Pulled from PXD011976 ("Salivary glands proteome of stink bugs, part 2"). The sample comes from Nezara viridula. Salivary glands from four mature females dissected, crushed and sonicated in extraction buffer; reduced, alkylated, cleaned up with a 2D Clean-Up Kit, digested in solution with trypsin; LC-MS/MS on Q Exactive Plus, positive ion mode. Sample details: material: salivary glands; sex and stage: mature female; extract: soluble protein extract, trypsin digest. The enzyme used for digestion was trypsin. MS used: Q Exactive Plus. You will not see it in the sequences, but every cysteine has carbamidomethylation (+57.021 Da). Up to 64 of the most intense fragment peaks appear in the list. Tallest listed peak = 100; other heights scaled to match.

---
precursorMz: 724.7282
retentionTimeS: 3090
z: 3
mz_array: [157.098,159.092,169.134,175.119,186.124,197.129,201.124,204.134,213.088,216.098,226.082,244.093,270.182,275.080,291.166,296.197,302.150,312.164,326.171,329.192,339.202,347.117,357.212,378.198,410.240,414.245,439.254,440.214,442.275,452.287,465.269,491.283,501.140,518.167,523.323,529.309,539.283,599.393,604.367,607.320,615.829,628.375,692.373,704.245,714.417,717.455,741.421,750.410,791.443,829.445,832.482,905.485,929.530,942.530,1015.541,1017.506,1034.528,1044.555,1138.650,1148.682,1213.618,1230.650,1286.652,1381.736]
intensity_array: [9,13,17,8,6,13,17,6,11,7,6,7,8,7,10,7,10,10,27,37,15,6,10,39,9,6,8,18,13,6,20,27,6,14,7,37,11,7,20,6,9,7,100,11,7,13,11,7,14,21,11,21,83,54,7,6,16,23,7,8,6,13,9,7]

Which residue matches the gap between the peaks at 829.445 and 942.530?
The gap amounts to 113.085; the matching residue is leucine or isoleucine (L/I) at residue mass 113.084.

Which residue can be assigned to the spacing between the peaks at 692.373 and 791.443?
The gap is 99.070, which matches valine (V), residue mass 99.068.

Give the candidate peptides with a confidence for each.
{"DLDKPFLLPVENVYSIPGR": "99%"}

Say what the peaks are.
y1 175.119
y3 329.192
y4 442.275
y5 529.309
y6 692.373
y7 791.443
y8 905.485
y9 1034.528
y11 1230.650
y11^2+ 615.829
b7 829.445
b8 942.530
b10 1138.650
b12 1381.736
y3-NH3 312.164
y9-NH3 1017.506
y11-NH3 1213.618
y11-NH3^2+ 607.320
a2 201.124
internal PV-CO 169.134
internal PV 197.129
internal EN-CO 216.098
internal EN-H2O 226.082
internal EN 244.093
internal PVE 326.171
internal LPVE 439.254
internal PVEN 440.214
internal PVENV 539.283
Another precursor seems to contribute: GVLSLAWCNQDPDLLISSGK/3 at m/z 725.04, with b2 157.098, y2 204.134, b3 270.182, y3 291.166, b4 357.212, y4 378.198, y5 491.283, y6 604.367, y7 717.455, y8 832.482, y9 929.530, y10 1044.555, y12 1286.652